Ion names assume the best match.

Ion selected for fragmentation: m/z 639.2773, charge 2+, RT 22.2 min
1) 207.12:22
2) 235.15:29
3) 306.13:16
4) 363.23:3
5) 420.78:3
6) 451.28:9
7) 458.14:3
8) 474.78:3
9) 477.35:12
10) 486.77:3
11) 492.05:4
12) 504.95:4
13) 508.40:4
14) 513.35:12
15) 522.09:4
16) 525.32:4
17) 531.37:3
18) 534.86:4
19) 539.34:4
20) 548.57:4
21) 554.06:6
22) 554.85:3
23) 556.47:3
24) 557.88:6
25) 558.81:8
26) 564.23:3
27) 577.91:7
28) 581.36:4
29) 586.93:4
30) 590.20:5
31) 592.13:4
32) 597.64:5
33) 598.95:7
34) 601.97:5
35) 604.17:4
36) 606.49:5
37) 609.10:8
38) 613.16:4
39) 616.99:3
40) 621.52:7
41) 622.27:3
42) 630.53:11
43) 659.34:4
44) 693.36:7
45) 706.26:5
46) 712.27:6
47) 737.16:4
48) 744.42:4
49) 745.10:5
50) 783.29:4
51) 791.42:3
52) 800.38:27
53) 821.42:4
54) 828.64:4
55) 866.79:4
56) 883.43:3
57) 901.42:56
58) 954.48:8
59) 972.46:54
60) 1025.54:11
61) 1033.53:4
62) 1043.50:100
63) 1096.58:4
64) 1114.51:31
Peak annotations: 207.12 a2, 235.15 b2, 306.13 b3, 363.23 y3, 451.28 y7^2+, 477.35 y4, 486.77 y8^2+, 513.35 y9-H2O^2+, 630.53 precursor-H2O^2+, 800.38 y6, 883.43 y7-H2O, 901.42 y7, 954.48 y8-H2O, 972.46 y8, 1025.54 y9-H2O, 1043.50 y9, 1096.58 y10-H2O, 1114.51 y10
Ranked matches: {"YAAATC(+57.02)YNSEK": "near certain"}
Chemical formula: C54H80N14O20S; Theoretical neutral mass: 1276.5394 Da; Error: +0.5 ppm; Explained intensity: 67%; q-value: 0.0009; Residues whose order the peaks leave open: C6-Y7, S9-K11

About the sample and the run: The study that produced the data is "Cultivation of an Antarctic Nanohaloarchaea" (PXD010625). Experimental condition: run type: fraction series; organism: Candidatus Nanohaloarchaeum antarcticus with Halorubrum lacusprofundi (enrichment co-culture); material: cells (whole cell protein extract); extract: SDS-PAGE gel slice, in-gel trypsin digest; fraction: gel slice 95-175 kDa. Protease for the digest: trypsin. Data were collected on Orbitrap Fusion Lumos. Low-resolution MS/MS; allow 0.5 m/z on fragment masses.